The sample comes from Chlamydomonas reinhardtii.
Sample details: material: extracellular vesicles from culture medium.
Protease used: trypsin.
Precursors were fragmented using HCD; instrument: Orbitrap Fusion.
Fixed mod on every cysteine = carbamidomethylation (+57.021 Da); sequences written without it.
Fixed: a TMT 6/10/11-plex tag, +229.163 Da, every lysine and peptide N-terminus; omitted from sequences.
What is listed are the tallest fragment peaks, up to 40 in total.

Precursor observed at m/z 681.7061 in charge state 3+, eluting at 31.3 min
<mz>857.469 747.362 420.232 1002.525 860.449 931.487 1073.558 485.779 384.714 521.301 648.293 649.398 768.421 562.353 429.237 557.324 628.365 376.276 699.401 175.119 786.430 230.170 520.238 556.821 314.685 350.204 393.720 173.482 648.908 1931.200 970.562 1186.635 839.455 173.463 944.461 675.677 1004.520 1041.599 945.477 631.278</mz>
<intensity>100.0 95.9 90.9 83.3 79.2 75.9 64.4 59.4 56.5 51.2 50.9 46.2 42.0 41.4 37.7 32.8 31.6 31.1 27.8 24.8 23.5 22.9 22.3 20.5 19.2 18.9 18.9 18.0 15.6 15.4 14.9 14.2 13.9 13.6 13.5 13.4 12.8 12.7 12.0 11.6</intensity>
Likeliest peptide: QQAAASALAAALVQSEER
Estimated confidence: 0.99
Mods: only the fixed ones
Formula: C83[13C]4H148N25[15N]O30
Calculated monoisotopic mass: 2042.0959 Da
Error: +0.3 ppm
Cleavages seen: 13 of 17
Taxon: Chlamydomonas reinhardtii
Fragment annotation: 175.119 is y1, 230.170 is whole tag, 520.238 is y4, 557.324 is b3, 628.365 is b4, 631.278 is y5-NH3, 648.293 is y5, 699.401 is b5, 747.362 is y6, 768.421 is b6-H2O, 786.430 is b6, 839.455 is b7-H2O, 857.469 is b7, 860.449 is y7, 931.487 is y8, 970.562 is b8, 1002.525 is y9, 1041.599 is b9, 1073.558 is y10, 1186.635 is y11